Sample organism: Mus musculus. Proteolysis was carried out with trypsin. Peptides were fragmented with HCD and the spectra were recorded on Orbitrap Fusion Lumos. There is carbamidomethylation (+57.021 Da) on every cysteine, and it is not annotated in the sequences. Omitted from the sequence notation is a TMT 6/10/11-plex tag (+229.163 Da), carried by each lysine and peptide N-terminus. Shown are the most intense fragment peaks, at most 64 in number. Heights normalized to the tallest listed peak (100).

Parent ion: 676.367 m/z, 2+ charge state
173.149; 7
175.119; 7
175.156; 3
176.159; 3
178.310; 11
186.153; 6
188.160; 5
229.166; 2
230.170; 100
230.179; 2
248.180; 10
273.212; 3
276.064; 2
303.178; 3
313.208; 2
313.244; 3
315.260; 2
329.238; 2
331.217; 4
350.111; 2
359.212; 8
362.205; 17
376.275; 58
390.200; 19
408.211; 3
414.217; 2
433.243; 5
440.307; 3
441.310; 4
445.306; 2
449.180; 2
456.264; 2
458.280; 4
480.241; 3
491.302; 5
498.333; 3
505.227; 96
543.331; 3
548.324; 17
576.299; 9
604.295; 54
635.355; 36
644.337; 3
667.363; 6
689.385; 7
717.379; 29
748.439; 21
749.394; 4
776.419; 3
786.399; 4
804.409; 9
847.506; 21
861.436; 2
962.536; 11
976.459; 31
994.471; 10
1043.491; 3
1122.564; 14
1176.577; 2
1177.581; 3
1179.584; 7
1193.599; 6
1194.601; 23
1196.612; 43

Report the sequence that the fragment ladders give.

The precursor appears at m/z 676.367 with charge 2+; its neutral mass is 1350.719 Da.

The y ions, taken from the C-terminus, build up from water plus a proton (19.018):
y1 376.275: +357.257 = K(+229.16)
y2 491.302: +115.027 = D
y3 548.324: +57.022 = G
y4 635.355: +87.031 = S
y5 748.439: +113.084 = L/I
y6 847.506: +99.067 = V
y7 962.536: +115.030 = D
From the last y ion to the intact peptide (MH+): 389.19 = C(+57.02) with the terminal +229.16

Beginning at a proton (1.007), read the b ions from the N-terminus:
b1 390.200: +389.193 = C(+57.02) with the terminal +229.16
b2 505.227: +115.027 = D
b3 604.295: +99.068 = V
b4 717.379: +113.084 = L/I
b5 804.409: +87.030 = S
b6 861.436: +57.027 = G
b7 976.459: +115.023 = D
How far from the last b ion to MH+ minus water? 357.26 = K(+229.16)

It matches CDVISGDK, which is 1350.722 Da by calculation. The masses do not tell L from I, so that choice is not read from the ladders.

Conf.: secure
Peak labels:
mz,ion
230.170,tag ion
362.205,a1
376.275,y1
390.200,b1
491.302,y2
505.227,b2
548.324,y3
576.299,a3
604.295,b3
635.355,y4
667.363,precursor-H2O 2+
689.385,a4
717.379,b4
748.439,y5
776.419,a5
786.399,b5-H2O
804.409,b5
847.506,y6
861.436,b6
962.536,y7
976.459,b7